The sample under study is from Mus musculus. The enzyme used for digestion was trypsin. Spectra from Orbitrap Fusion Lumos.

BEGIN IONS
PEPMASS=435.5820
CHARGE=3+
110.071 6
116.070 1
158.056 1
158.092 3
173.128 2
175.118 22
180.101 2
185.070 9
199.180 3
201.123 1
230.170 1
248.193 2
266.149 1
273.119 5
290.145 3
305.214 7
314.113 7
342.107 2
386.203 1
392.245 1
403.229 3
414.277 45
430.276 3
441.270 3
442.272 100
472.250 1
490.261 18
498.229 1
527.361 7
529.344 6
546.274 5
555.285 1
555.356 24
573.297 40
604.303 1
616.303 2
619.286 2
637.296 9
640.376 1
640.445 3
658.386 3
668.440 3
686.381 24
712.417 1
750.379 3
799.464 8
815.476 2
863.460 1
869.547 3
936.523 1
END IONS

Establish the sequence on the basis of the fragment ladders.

Precursor m/z 435.5820, charge 3+, neutral mass 1303.724 Da.

y ladder, starting at 19.018 for water plus a proton, read from the C-terminus:
y1 175.118: +156.100 = R
y2 290.145: +115.027 = D
y3 403.229: +113.084 = L/I
y4 490.261: +87.032 = S
y5 637.296: +147.035 = M(+15.99)
y6 750.379: +113.083 = L/I
y7 863.460: +113.081 = L/I
Gap between the last y ion and the whole peptide (MH+): 441.27 = H with the terminal +304.21

b ladder (N-terminus first), start = proton (1.007):
b1 442.272: +441.265 = H with the terminal +304.21
b2 555.356: +113.084 = L/I
b3 668.440: +113.084 = L/I
b4 815.476: +147.036 = M(+15.99)

The sequence assigned to this spectrum is (tmtpro)-HLLM(ox)SIDR, and its computed mass is 1303.724 Da. The steps do not tell L from I, so the letters chosen there are not shown by the ladders.

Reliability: 0.99
Marked peaks:
y1: 175.118
y2: 290.145
y3: 403.229
y4: 490.261
y5: 637.296
y6: 750.379
y7: 863.460
b1: 442.272
b2: 555.356
b3: 668.440
b4: 815.476
y1-NH3: 158.092
y2-NH3: 273.119
y3-NH3: 386.203
y4-H2O: 472.250
y5-CH4SO: 573.297
y5-H2O: 619.286
y6-CH4SO: 686.381
y7-CH4SO: 799.464
a1: 414.277
a2: 527.361
a3: 640.445
internal SI-CO: 173.128
internal SI: 201.123
imm H: 110.071
whole tag: 305.214